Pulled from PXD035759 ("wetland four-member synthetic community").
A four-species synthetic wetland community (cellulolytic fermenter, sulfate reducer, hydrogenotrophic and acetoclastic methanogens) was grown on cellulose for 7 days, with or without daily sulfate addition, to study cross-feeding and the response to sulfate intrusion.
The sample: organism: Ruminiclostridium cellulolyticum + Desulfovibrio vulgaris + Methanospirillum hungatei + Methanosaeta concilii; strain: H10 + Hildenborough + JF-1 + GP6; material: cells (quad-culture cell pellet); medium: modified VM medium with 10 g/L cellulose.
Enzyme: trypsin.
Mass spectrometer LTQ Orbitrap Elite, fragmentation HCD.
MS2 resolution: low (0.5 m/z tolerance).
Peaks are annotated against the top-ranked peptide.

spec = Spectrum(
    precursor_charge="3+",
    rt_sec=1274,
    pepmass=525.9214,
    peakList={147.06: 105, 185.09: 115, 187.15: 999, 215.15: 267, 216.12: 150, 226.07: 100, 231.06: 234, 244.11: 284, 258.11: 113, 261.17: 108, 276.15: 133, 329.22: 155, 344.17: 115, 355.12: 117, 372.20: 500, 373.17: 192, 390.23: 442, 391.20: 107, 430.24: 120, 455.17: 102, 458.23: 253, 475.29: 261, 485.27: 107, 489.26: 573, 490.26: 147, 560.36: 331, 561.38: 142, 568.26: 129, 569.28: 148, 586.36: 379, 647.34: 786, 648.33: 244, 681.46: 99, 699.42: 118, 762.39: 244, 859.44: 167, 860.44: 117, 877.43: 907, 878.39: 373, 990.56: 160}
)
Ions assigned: 147.06 (y1 +K), 276.15 (y2 +E), 390.23 (y3 +N), 489.26 (y4 +V), 560.36 (y5 +A), 647.34 (y6 +S), 762.39 (y7 +D), 877.43 (y8 +N[Deamidated]), 990.56 (y9 +L), 215.15 (b2 +TI), 329.22 (b3 +N), 458.23 (b4 +E), 586.36 (b5 +Q), 699.42 (b6 +L), 258.11 (y2-H2O), 372.20 (y3-H2O), 859.44 (y8-H2O), 568.26 (b5-H2O), 569.28 (b5-NH3), 187.15 (a2), 430.24 (a4 or y8-H2O++), 681.46 (y12++ or b6-H2O), 391.20 (y3 13C), 490.26 (y4 13C), 561.38 (y5 13C), 648.33 (y6 13C), 860.44 (y8-H2O 13C), 878.39 (y8 13C)
Best candidate: TINEQLN[Deamidated]DSAVNEK - confident
Mods: deamidation on N7; Chemical formula: C64H106N18O28; Calculated monoisotopic mass: 1574.7424 Da; Error: -0.0 ppm; Share of listed intensity explained: 81%; Backbone bonds with an ion: 12 of 13; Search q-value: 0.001; Taxon: Ruminiclostridium cellulolyticum